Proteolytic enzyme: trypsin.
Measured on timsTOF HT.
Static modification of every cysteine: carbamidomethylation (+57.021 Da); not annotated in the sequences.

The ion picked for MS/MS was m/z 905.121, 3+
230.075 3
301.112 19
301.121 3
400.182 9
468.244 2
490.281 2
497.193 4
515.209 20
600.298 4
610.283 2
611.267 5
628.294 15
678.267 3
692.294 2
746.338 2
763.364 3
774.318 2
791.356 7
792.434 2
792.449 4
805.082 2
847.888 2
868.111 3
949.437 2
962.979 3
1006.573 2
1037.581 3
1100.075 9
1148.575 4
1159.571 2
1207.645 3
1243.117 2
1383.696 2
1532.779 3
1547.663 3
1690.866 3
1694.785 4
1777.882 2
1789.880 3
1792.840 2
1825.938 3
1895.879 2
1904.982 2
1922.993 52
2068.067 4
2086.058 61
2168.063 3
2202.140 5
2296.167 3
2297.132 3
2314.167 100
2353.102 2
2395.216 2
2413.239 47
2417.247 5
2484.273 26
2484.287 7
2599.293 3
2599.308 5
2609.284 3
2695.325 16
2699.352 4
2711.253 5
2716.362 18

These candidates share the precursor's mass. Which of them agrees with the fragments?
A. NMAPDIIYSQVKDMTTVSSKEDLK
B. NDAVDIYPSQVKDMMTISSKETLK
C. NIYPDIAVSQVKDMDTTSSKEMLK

It's B: NDAVDIYPSQVKDMMTISSKETLK. The number of matched b and y ions is 1 for A, 19 for B and 1 for C.

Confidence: 0.99
Fragment assignments:
  2314.167 y20
  2086.058 y18
  1922.993 y17
  2413.239 y21
  2484.273 y22
  515.209 b5
  301.112 b3
  628.294 b6
  400.182 b4
  1100.075 y19 2+
  791.356 b7
  611.267 b6-NH3
  1148.575 y20-H2O 2+
  792.449 y7
  497.193 b5-H2O
  600.298 a6
  1825.938 y16
  2296.167 y20-H2O
  763.364 a7
  230.075 b2
  2599.293 y23
  2297.132 y20-NH3
  805.082 y21 3+
  1006.573 y9
  1904.982 y17-H2O
  610.283 b6-H2O
  1383.696 y12
  490.281 y4
  2353.102 b21
  2395.216 y21-H2O